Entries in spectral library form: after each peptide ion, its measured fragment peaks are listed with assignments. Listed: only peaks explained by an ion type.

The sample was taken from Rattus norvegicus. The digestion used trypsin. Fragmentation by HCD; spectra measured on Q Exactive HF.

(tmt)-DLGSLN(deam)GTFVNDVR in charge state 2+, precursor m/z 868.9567
120.08	8	immonium F
175.12	23	y1
230.17	62	tag ion
274.19	100	y2
345.20	25	b1
458.28	10	b2
602.34	11	b4
715.42	13	b5
830.45	59	b6
907.47	55	y8
1022.49	13	y9
1135.58	9	b9
1463.72	23	b12
Confidence: almost certain, 99%